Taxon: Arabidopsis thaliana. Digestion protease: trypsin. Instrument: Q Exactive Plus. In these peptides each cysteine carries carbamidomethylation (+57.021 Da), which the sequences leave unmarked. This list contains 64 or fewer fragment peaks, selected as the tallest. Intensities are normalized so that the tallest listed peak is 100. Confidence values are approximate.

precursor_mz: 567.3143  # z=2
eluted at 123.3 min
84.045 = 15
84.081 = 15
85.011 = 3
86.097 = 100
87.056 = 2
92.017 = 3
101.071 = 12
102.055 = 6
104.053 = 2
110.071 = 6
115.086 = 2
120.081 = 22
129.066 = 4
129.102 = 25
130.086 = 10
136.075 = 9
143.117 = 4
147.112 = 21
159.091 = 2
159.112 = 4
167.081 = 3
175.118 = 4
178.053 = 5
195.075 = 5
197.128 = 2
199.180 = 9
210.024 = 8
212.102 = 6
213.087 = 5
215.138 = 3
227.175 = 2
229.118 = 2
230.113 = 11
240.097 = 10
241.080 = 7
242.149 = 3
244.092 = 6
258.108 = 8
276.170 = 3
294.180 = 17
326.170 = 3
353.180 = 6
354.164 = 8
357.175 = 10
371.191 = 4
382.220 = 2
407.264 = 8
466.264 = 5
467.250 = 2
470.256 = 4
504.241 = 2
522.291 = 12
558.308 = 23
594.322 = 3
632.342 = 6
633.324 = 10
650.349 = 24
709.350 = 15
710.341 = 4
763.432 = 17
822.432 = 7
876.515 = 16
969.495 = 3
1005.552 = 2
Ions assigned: 147.112 -> y1, 294.180 -> y2, 407.264 -> y3, 522.291 -> y4, 650.349 -> y5, 763.432 -> y6, 382.220 -> y6++, 876.515 -> y7, 1005.552 -> y8, 258.108 -> b2, 371.191 -> b3, 129.102 -> y1-H2O, 130.086 -> y1-NH3, 276.170 -> y2-H2O, 632.342 -> y5-H2O, 633.324 -> y5-NH3, 240.097 -> b2-H2O, 241.080 -> b2-NH3, 353.180 -> b3-H2O, 354.164 -> b3-NH3, 466.264 -> b4-H2O, 467.250 -> b4-NH3, 594.322 -> b5-H2O, 709.350 -> b6-H2O, 822.432 -> b7-H2O, 969.495 -> b8-H2O, 101.071 -> a1, 230.113 -> a2, 558.308 -> prec-H2O++, 199.180 -> int. LI-CO, 227.175 -> int. LI, 229.118 -> int. DL, 242.149 -> int. IQ, 244.092 -> int. QD, 357.175 -> int. IQD, 470.256 -> int. LIQD, 504.241 -> int. QDLF, 84.045 -> imm(E-H2O), 84.081 -> imm(K-NH3), 86.097 -> imm(L/I), 102.055 -> imm(E), 120.081 -> imm(F)
Putative peptide: QELIQDLFK - very strong, 99%
Modified residues: none; Molecular formula: C52H84N12O16; Calculated monoisotopic mass: 1132.6128 Da; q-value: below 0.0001; Precursor neutral mass: 1132.614 Da